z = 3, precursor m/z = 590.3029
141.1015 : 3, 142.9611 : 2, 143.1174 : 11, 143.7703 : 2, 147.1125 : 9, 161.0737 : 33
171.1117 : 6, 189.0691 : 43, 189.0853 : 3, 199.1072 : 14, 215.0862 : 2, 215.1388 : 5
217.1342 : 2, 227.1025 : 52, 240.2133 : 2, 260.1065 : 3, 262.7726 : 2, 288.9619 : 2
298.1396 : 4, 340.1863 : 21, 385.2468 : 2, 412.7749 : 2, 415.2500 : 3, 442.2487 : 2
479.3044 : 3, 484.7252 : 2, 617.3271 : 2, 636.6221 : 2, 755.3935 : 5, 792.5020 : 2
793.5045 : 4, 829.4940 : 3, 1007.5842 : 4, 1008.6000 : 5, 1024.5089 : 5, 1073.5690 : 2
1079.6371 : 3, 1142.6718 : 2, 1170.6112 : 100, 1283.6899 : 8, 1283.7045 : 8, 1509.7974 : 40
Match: GMAPELPEDLYH(cam)LVK (0.70)
Measured neutral mass: 1767.887 Da
Peak annotations: 147.11: y1 | 161.07: a2 | 189.07: b2 | 199.11: int(PE-CO) | 227.10: int(PE) | 260.11: b3 | 298.14: int(APE) | 340.19: int(PEL) | 415.25: y6++ | 755.39: y12++ | 829.49: y6 | 1073.57: y8 | 1170.61: y9 | 1283.70: y10 | 1509.80: y12

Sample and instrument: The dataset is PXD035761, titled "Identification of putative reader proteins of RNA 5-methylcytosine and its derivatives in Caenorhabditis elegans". The material is from Caenorhabditis elegans. Sample conditions: material: whole worm lysate, RNA bait pulldown; time: gravid adult; medium: NGM plates with E. coli HB101. Digestion was done with trypsin. Acquisition instrument: Q Exactive. The peak lists were processed by MaxQuant, which moves fragments of known charge to their 1+ m/z.